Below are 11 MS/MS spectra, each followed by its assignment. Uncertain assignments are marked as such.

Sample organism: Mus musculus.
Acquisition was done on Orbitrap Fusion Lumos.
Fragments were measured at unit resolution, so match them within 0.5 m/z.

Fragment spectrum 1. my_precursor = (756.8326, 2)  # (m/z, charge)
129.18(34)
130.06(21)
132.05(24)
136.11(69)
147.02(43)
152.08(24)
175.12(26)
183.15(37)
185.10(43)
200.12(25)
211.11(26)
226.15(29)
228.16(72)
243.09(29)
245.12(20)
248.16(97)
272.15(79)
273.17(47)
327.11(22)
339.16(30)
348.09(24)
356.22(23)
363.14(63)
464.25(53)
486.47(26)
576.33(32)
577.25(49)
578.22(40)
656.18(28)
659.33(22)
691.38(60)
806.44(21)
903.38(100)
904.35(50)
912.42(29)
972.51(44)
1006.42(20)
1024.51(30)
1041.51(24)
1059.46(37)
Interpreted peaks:
147.02 → y1
248.16 → y2
363.14 → y3
464.25 → y4
577.25 → y5
691.38 → y6
806.44 → y7
903.38 → y8
228.16 → b2
356.22 → b3
972.51 → y9-H3PO4
1059.46 → y10-H3PO4
211.11 → b2-NH3
339.16 → b3-NH3
200.12 → a2
904.35 → y8 iso1
Putative peptide: LNQSS[Phospho]PDNLTDTK
ID confidence: 90%
Other possibilities: LNQS[Phospho]SPDNLTDTK (5%)
Too few site-determining ions to place the modification firmly.
Modifications: phosphorylation on S5
Error: +0.1 ppm
From protein: Calmodulin-regulated spectrin-associated protein 2 (Camsap2, Q8C1B1)
Neutral mass: 1511.651 Da

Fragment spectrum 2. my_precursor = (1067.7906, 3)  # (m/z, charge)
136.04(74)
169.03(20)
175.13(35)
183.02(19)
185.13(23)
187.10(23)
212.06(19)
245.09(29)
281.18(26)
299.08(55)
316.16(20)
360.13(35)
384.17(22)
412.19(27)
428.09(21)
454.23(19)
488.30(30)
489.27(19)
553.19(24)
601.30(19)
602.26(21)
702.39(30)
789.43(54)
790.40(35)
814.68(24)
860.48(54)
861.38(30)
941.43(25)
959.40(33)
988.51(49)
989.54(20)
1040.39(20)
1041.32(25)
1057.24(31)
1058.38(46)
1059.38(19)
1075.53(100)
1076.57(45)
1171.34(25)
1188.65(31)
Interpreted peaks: none
Putative peptide: unidentified
Neutral mass: 3200.350 Da

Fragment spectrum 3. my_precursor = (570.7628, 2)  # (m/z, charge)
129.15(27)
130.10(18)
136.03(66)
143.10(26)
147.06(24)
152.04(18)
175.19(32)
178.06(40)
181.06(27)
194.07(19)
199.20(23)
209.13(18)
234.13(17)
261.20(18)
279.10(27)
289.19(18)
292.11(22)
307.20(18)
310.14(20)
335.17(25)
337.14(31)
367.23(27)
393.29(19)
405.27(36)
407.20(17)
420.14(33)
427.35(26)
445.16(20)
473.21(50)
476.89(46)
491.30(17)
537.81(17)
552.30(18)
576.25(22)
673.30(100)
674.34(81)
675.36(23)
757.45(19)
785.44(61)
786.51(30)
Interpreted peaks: none
Putative peptide: none found
Neutral mass: 1139.511 Da

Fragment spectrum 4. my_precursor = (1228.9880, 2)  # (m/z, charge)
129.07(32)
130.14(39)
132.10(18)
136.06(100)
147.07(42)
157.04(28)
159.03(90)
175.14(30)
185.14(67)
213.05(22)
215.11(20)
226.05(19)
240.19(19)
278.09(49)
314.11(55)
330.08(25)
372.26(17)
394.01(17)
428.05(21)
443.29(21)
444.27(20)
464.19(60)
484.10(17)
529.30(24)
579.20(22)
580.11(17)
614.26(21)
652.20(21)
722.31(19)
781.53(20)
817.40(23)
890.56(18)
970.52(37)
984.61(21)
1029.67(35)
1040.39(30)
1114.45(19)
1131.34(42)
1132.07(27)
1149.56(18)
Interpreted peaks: none
Putative peptide: no reliable match
Neutral mass: 2455.961 Da

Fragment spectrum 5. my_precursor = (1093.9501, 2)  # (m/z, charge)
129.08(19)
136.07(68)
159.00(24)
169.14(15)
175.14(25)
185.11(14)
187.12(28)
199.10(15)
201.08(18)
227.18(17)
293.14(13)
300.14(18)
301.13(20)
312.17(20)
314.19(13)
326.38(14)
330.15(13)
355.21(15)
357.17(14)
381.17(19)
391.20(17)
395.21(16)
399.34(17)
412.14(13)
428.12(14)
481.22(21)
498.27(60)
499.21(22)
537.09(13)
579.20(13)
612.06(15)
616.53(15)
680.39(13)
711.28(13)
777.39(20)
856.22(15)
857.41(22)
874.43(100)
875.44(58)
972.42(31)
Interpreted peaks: none
Putative peptide: unidentified
Neutral mass: 2185.886 Da

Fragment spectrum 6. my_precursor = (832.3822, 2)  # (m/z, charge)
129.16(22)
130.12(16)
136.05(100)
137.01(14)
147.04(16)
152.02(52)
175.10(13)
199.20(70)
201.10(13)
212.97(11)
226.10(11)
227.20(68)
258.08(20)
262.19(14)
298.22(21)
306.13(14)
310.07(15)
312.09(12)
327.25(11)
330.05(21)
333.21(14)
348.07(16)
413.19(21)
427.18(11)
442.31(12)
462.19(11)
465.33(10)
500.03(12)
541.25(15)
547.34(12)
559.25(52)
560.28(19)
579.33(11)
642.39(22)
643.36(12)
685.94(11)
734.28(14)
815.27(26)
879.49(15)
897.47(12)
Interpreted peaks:
147.04 → y1
262.19 → y2
333.21 → y3
462.19 → y4
559.25 → y5
227.20 → b2
298.22 → b3
427.18 → b4
129.16 → y1-H2O
541.25 → y5-H2O
642.39 → y6-H3PO4
897.47 → y9-H3PO4
199.20 → a2
560.28 → y5 iso1
643.36 → y6-H3PO4 iso1
Putative peptide: IIAEGANGPTT[Phospho]PEADK
ID confidence: 80%
Other possibilities: IIAEGANGPT[Phospho]TPEADK (15%)
Too few site-determining ions to place the modification firmly.
From protein: Glutamate dehydrogenase 1, mitochondrial (Glud1, P26443)
Neutral mass: 1662.750 Da

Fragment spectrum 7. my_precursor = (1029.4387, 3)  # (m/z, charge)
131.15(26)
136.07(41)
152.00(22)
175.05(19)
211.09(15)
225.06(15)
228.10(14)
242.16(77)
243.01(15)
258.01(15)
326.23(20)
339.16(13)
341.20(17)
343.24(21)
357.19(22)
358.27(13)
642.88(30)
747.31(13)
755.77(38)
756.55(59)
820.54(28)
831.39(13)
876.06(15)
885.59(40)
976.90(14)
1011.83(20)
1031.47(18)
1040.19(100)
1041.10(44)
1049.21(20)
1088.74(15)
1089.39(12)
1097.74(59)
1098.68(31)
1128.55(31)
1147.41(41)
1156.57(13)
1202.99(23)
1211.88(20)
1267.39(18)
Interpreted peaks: none
Putative peptide: unidentified
Neutral mass: 3085.294 Da

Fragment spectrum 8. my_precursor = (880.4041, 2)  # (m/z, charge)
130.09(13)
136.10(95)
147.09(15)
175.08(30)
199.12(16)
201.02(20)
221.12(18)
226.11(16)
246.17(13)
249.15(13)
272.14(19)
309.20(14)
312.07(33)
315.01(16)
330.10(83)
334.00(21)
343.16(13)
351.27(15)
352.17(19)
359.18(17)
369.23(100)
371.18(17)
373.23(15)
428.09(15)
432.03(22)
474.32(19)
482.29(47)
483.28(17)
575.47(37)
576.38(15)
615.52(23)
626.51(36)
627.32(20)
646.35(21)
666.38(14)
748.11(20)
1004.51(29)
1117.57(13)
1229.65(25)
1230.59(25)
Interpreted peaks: none
Putative peptide: no peptide assigned
Neutral mass: 1758.794 Da

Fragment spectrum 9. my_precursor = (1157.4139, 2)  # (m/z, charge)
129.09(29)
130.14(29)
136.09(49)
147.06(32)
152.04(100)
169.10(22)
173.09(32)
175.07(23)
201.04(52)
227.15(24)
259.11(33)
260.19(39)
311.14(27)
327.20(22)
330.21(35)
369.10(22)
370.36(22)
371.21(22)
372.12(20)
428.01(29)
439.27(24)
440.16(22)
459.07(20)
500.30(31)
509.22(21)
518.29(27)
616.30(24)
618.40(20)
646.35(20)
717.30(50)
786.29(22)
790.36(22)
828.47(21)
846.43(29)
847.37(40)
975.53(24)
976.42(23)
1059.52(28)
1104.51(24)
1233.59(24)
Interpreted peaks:
147.06 → y1
260.19 → y2
518.29 → y4
646.35 → y5
717.30 → y6
846.43 → y7
975.53 → y8
1104.51 → y9
1233.59 → y10
201.04 → b2
129.09 → y1-H2O
130.14 → y1-NH3
500.30 → y4-H2O
828.47 → y7-H2O
616.30 → b7-H3PO4
173.09 → a2
Putative peptide: AESSDS[Phospho]GAES[Phospho]EEEEAQEELK
ID confidence: 25%
Other possibilities: AESS[Phospho]DSGAES[Phospho]EEEEAQEELK (20%); AES[Phospho]SDSGAES[Phospho]EEEEAQEELK (20%); AESS[Phospho]DS[Phospho]GAESEEEEAQEELK (10%)
Too few site-determining ions to place the modification firmly.
Neutral mass: 2312.813 Da

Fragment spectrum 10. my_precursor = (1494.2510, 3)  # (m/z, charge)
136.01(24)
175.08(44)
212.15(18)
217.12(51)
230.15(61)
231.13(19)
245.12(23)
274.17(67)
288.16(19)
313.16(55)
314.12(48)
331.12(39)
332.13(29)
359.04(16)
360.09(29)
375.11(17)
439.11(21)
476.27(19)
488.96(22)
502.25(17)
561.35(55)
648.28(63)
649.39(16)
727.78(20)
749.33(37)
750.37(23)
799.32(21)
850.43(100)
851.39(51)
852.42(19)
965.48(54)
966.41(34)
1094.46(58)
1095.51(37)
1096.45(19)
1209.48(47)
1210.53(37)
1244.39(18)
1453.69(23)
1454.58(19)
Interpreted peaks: none
Putative peptide: no reliable match
Neutral mass: 4479.731 Da

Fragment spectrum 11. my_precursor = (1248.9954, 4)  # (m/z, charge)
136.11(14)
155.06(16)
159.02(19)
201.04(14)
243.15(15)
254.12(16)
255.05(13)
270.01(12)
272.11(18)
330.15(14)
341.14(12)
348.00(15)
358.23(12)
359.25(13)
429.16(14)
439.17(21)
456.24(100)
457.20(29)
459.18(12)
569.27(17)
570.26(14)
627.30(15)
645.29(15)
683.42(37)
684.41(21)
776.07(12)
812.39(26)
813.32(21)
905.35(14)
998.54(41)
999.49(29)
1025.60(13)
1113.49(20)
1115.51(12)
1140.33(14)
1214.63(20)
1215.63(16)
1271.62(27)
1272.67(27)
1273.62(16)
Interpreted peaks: none
Putative peptide: not identified
Neutral mass: 4991.952 Da